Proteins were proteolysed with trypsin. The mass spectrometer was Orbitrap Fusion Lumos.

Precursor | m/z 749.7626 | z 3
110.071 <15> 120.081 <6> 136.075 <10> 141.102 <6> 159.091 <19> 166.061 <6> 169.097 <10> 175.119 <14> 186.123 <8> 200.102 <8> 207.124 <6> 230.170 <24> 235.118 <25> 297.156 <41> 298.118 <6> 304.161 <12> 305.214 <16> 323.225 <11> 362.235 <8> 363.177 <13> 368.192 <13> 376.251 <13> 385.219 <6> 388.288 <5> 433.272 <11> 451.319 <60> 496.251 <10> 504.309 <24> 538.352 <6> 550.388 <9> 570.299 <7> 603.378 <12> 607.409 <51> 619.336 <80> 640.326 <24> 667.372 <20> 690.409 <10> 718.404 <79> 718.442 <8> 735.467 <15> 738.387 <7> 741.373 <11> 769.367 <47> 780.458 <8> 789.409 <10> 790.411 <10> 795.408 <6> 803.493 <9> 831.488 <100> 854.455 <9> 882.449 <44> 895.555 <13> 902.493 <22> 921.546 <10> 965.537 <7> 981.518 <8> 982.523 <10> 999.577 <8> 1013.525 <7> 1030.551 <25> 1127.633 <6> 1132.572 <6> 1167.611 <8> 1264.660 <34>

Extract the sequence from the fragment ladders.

Precursor at m/z 749.7626 and 3+, hence neutral mass 2246.266 Da.

y series read C-terminus first; origin at water plus a proton (19.018):
y1 451.319: +432.301 = K(+304.21)
y2 550.388: +99.069 = V
y3 607.409: +57.021 = G
y4 735.467: +128.058 = Q
y5 921.546: +186.079 = W
Remaining mass between the last y ion and MH+: 1325.73 = a stretch of undetermined residues

b ladder from the N-terminus, baseline proton = 1.007:
b1 376.251: +375.244 = A with the terminal +304.21
b2 504.309: +128.058 = Q
b3 619.336: +115.027 = D
b4 718.404: +99.068 = V
b5 831.488: +113.084 = L/I
b7 999.577: +168.089 = a mass that would fit A + P
b8 1127.633: +128.056 = Q

The complement of y 921.546 lies 199.10 from b 1127.633: a mass that would fit A + Q

Together the steps give [TMTpro]-AQDVL[168.089]Q[199.10]WQGVK[TMTpro], with each open stretch written as its mass. Each L may be isoleucine.

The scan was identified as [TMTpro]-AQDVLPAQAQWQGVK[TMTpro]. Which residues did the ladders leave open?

The gap of 168.089 is PA, calculated 168.090.
The gap of 199.10 is AQ, calculated 199.096.
Whole peptide: calculated 2246.267 Da, measured 2246.266.

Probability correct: 0.99
Assigned peaks:
451.319  y1
550.388  y2
607.409  y3
735.467  y4
921.546  y5
376.251  b1
504.309  b2
619.336  b3
718.404  b4
831.488  b5
999.577  b7
1127.633  b8
718.442  y4-NH3
690.409  a4
803.493  a5
141.102  int PA-CO
169.097  int PA
200.102  int AQ
297.156  int PAQ
368.192  int PAQA
496.251  int PAQAQ
159.091  imm. W
305.214  intact tag
Further peaks fit a co-eluting peptide: [TMTpro]-GYDELVPHQISVVAEER [z=3] - y1 175.119, y2 304.161, b3 640.326, b4 769.367, y7 789.409, b5 882.449, y8 902.493, b6 981.518, y9 1030.551, y10 1167.611, y11 1264.660